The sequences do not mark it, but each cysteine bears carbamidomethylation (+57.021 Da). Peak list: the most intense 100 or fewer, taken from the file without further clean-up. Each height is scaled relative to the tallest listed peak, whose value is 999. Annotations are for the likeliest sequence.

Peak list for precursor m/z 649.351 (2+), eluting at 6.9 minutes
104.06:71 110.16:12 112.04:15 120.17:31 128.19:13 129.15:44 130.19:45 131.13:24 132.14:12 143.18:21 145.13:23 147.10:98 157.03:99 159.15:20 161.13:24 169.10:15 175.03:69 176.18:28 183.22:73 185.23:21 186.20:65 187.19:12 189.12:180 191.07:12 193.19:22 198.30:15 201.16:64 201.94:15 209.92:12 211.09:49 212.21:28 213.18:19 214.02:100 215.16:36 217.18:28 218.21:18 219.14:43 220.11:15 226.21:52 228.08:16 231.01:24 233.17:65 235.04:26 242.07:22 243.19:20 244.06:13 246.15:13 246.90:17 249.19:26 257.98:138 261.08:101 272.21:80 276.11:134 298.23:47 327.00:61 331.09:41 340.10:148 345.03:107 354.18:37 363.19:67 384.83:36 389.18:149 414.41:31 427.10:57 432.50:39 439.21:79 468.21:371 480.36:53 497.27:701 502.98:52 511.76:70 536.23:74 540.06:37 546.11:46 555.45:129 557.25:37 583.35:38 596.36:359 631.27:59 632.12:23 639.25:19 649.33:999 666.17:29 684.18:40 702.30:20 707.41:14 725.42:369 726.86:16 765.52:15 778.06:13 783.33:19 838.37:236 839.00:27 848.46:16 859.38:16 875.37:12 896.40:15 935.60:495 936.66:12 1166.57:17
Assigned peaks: [(175.03, "y1 +R"), (272.21, "y2 +P"), (497.27, "y4 +PK"), (596.36, "y5 +V"), (725.42, "y6 +E"), (838.37, "y7 +L"), (935.60, "y8 +P"), (468.21, "y8²⁺"), (511.76, "y9²⁺ +S"), (555.45, "y10²⁺ +S"), (1166.57, "y11 +G"), (189.12, "b2 +MG"), (276.11, "b3 +S"), (702.30, "b7"), (157.03, "y1-H2O"), (480.36, "y4-NH3"), (707.41, "y6-H2O"), (257.98, "b3-H2O"), (345.03, "b4-H2O"), (783.33, "b8-H2O"), (161.13, "a2"), (936.66, "y8 isotope")]
Assignment: MGSSPLEVPKPR [confident, 99%]
Modified residues: none
Chemical formula: C56H96N16O17S
Calculated monoisotopic mass: 1296.6860 Da
Intensity explained: 49%
Bond coverage: 10 of 11
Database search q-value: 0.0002
Neutral mass: 1296.687 Da
Order not shown by the fragments: P9-K10

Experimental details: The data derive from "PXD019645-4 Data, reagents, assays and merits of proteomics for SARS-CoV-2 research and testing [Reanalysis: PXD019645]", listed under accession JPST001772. Proteins were cut into peptides with trypsin. The instrument used was Orbitrap Fusion Lumos. Fragment masses are of low resolution, good to about 0.5 m/z.